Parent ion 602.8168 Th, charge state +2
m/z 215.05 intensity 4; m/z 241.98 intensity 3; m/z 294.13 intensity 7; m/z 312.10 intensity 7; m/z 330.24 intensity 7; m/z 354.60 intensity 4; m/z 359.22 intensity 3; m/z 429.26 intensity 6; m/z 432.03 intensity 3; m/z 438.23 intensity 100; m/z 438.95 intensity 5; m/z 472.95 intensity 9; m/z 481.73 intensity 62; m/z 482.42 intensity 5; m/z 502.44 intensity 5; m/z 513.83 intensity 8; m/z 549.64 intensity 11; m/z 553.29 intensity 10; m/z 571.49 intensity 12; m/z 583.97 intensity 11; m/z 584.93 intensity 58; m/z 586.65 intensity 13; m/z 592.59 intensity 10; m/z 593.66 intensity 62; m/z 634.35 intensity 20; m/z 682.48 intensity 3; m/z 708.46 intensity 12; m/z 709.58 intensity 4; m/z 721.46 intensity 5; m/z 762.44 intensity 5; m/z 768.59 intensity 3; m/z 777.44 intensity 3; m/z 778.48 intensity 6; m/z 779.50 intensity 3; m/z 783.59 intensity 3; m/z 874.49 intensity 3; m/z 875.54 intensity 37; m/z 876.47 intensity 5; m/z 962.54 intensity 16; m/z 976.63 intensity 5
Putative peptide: EISPGSGPGEIR[+6.0201]
Certainty: almost certain
Next best: n/a
Modified residues: a heavy SILAC label on R12 | Molecular formula: C44[13C]6H83N15O19 | Bond coverage: 5 of 11 | Source protein: Band 4.1-like protein 2 (EPB41L2, O43491) | Location: 713-724 | Observed mass: 1203.619 Da
Peak identities:
  312.10 b3-H2O
  330.24 b3
  438.23 y9++
  472.95 y10-H2O++
  481.73 y10++
  553.29 b6-H2O
  571.49 b6
  593.66 p-H2O++
  634.35 y6
  721.46 y7
  778.48 y8
  779.50 y8 isotope
  875.54 y9
  876.47 y9 isotope
  962.54 y10

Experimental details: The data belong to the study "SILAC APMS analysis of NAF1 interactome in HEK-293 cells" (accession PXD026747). Sample origin: Homo sapiens. Sample details: strain: Flp-In T-REx 293; material: cells; time: 3 h induction. Proteins were proteolysed with trypsin. Spectrometer: LTQ Orbitrap Elite. Fragment tolerance: 0.5 m/z.